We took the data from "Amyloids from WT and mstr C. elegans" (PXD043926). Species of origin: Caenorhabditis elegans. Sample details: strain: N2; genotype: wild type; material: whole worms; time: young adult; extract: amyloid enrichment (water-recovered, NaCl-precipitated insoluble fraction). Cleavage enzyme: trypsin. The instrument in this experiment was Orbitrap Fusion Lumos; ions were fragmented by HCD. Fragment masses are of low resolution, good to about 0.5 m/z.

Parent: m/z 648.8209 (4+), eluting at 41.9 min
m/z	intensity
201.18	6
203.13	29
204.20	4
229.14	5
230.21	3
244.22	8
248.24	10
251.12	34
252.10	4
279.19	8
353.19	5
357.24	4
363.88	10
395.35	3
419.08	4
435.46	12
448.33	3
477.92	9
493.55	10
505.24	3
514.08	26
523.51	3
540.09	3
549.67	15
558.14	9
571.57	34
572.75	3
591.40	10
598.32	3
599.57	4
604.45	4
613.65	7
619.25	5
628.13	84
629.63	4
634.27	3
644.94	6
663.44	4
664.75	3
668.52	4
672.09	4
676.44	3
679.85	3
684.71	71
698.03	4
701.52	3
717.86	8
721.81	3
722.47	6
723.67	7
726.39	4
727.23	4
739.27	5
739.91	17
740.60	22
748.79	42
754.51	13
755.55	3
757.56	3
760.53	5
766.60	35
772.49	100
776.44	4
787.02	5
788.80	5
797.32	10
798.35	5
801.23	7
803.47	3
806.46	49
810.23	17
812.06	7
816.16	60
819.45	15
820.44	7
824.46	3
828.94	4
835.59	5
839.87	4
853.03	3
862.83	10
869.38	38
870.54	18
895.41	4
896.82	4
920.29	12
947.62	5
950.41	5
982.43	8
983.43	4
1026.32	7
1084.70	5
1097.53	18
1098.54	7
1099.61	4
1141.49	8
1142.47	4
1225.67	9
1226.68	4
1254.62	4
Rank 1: FMYRGVDLDQLLDMSREQFTK
Confidence in the match: 0.99
Runners-up: none close
Elemental formula: C114H178N30O35S2
Mass error: +1.3 ppm
Share of listed intensity explained: 57%
Bond coverage: 13 of 20
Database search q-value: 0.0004
Source protein: Small ribosomal subunit protein uS19 (rps-15, Q9XVP0)
Position in protein: 21-41
Observed mass: 2591.254 Da
Order not fixed by the main ion series: F1-M2, Y3-R4, G5-V6, S15-Q18, T20-K21
Assignments: 248.24 y2; 395.35 y3; 895.41 y7; 514.08 y8²⁺; 1141.49 y9; 571.57 y9²⁺; 1254.62 y10; 628.13 y10²⁺; 684.71 y11²⁺; 748.79 y12²⁺; 862.83 y14²⁺; 920.29 y15²⁺; 772.49 y19³⁺; 279.19 b2; 598.32 b4; 754.51 b6; 869.38 b7; 435.46 b7²⁺; 982.43 b8; 1097.53 b9; 549.67 b9²⁺; 1225.67 b10; 251.12 a2; 816.16 y20³⁺ or b20³⁺; 755.55 b6 iso1; 870.54 b7 iso1; 983.43 b8 iso1; 1098.54 b9 iso1; 1142.47 y9 iso1; 1226.68 b10 iso1